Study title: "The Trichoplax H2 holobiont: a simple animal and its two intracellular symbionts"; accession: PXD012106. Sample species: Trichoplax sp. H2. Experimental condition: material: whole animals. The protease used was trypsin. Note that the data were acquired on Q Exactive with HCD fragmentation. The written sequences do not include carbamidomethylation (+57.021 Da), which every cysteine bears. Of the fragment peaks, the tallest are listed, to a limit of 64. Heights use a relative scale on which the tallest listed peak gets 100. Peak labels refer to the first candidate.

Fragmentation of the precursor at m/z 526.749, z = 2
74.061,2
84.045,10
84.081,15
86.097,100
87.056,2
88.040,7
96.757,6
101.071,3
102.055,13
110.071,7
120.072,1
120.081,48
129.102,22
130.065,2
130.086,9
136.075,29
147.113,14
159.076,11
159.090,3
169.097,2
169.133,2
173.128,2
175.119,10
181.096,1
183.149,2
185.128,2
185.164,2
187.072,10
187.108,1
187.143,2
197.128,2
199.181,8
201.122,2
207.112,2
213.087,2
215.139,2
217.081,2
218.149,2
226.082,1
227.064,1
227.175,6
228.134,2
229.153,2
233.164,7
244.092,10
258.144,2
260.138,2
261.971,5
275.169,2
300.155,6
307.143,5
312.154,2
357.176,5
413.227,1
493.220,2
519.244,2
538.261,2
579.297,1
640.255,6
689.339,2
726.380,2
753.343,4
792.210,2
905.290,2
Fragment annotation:
- y1, 147.113
- y2, 307.143
- y3, 493.220
- y4, 640.255
- y5, 753.343
- b2, 187.072
- b3, 300.155
- y1-H2O, 129.102
- y1-NH3, 130.086
- y5-CH4SO, 689.339
- a1, 88.040
- a2, 159.076
- immonium K-NH3, 84.081
- immonium L/I, 86.097
- immonium W, 159.090
Matches:
- DALLM(ox)WCK (prob. 99%)
Modifications: oxidation on M5 | Intensity explained: 49% | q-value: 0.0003 | From protein: Spectrin beta chain (TRIADDRAFT_32414, B3SAT8) | Protein positions: 153-160 | Precursor neutral mass: 1051.483 Da | Residues whose order the peaks leave open: D1-A2